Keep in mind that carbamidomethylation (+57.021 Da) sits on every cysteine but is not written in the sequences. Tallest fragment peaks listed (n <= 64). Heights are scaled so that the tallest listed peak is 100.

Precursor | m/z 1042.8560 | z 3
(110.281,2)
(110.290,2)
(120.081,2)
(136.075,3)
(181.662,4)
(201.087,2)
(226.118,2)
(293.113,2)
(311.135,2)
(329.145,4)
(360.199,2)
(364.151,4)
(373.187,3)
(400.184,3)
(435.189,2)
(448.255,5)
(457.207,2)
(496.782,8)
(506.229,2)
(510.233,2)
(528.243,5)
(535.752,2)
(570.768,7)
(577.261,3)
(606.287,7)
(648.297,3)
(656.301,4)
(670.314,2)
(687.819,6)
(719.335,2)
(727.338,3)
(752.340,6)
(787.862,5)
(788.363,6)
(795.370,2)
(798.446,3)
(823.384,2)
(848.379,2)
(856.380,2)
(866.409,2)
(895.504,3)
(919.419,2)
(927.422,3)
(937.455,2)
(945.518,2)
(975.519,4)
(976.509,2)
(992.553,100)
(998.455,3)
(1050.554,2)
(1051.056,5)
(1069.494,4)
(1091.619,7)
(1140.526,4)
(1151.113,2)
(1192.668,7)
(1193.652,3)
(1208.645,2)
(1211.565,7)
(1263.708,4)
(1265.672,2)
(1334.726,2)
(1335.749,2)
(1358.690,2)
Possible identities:
1. AEQAGAQAEAAAAAYEAAFAATVPPPVIEANR (99%)
Calculated monoisotopic mass: 3125.5418 Da
Taxon: Mycobacterium tuberculosis
Precursor neutral mass: 3125.546 Da
Assigned peaks:
immonium F 120.081
immonium Y 136.075
b2+ 201.087
int. YE 293.113
b3-H2O+ 311.135
b3+ 329.145
y3+ 360.199
int. AYE 364.151
b4+ 400.184
int. AAYE 435.189
y8++ 448.255
b5+ 457.207
y9++ 496.782
b6-H2O+ 510.233
b6+ 528.243
b7+ 656.301
b8+ 727.338
y7+ 798.446
b9+ 856.380
y8+ 895.504
b10+ 927.422
y9-NH3+ 975.519
y9+ 992.553
b11+ 998.455
b12+ 1069.494
y10+ 1091.619
b13+ 1140.526
y11+ 1192.668
b14+ 1211.565
y12+ 1263.708

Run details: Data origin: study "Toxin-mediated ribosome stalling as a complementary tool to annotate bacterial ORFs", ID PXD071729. Source organism: Mycobacterium tuberculosis H37Rv. enzyme=trypsin. Measurements were performed with Orbitrap Eclipse as the instrument.